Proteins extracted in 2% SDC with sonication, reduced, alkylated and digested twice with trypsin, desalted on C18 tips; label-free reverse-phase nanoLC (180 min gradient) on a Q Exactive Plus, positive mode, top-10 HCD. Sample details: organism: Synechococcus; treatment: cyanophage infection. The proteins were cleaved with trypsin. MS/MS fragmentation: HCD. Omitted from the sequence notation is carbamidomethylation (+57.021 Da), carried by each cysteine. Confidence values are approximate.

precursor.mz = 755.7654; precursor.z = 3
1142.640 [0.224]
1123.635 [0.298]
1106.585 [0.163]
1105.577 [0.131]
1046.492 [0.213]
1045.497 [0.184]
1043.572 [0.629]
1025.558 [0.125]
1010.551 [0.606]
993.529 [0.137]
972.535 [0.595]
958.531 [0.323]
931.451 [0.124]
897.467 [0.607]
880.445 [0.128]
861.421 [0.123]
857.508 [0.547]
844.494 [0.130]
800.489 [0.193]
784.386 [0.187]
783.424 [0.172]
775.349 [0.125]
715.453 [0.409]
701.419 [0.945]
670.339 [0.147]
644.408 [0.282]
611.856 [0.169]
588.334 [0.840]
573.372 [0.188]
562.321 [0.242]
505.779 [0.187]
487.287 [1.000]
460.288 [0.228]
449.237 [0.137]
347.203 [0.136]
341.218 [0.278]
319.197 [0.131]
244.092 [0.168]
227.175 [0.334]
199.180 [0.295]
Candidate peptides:
* LLNPASTEALLVADGVLTPATAK [90%]
Molecular formula: C101H173N25O33 | Theoretical neutral mass: 2264.2628 Da | Mass error: +5.1 ppm | Share of listed intensity explained: 67% | Cleavages seen: 13 of 22 | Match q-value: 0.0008
Fragment annotation:
1142.640 [0.224] <y12>
1123.635 [0.298] <b11>
1106.585 [0.163] <unknown>
1105.577 [0.131] <unknown>
1046.492 [0.213] <unknown>
1045.497 [0.184] <unknown>
1043.572 [0.629] <y11>
1025.558 [0.125] <y11-H2O>
1010.551 [0.606] <b10>
993.529 [0.137] <b10-NH3>
972.535 [0.595] <y10>
958.531 [0.323] <unknown>
931.451 [0.124] <unknown>
897.467 [0.607] <b9>
880.445 [0.128] <b9-NH3>
861.421 [0.123] <unknown>
857.508 [0.547] <y9>
844.494 [0.130] <unknown>
800.489 [0.193] <y8>
784.386 [0.187] <unknown>
783.424 [0.172] <unknown>
775.349 [0.125] <unknown>
715.453 [0.409] <unknown>
701.419 [0.945] <y7>
670.339 [0.147] <unknown>
644.408 [0.282] <unknown>
611.856 [0.169] <unknown>
588.334 [0.840] <y6>
573.372 [0.188] <unknown>
562.321 [0.242] <unknown>
505.779 [0.187] <unknown>
487.287 [1.000] <y5>
460.288 [0.228] <unknown>
449.237 [0.137] <unknown>
347.203 [0.136] <unknown>
341.218 [0.278] <b3>
319.197 [0.131] <y3>
244.092 [0.168] <internal-ADG>
227.175 [0.334] <b2>
199.180 [0.295] <a2>